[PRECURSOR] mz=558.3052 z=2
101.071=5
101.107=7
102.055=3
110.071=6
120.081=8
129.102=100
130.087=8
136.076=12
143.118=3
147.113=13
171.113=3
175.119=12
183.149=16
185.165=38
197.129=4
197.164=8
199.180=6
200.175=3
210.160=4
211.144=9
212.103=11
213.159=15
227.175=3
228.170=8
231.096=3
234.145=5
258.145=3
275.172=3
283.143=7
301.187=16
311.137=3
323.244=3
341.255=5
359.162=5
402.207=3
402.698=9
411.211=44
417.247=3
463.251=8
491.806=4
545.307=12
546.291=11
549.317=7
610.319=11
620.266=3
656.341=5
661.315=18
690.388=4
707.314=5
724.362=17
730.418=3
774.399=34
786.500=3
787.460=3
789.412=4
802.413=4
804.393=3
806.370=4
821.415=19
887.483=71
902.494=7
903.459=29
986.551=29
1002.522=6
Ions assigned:
mz,ion
101.071,imm Q
101.107,imm K
102.055,imm E
120.081,imm F
129.102,y1-H2O
130.087,y1-NH3
147.113,y1
185.165,a2
213.159,b2
301.187,y3
545.307,y5
656.341,y6-NH3
802.413,y7
903.459,y8
1002.522,y9
Top hit: IVTEQPFPGK - 0.90
Modifications: none
Formula: C52H82N12O15
Calculated monoisotopic mass: 1114.6023 Da
Precursor error: -5.7 ppm
Bond coverage: 6 of 9
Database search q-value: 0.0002
Likely interfering peptide: KVILDEIER, charge 2, m/z 557.83; its peaks: y1 175.119, b2 228.170, b3 341.255, y3 417.247, y4 546.291, y5 661.315, y6 774.399, y7 887.483, y8 986.551

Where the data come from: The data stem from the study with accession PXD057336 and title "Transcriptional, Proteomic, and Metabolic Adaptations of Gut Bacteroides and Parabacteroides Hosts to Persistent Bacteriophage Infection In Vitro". Enzyme: trypsin. Note that the data were acquired on Orbitrap Exploris 480 with HCD fragmentation.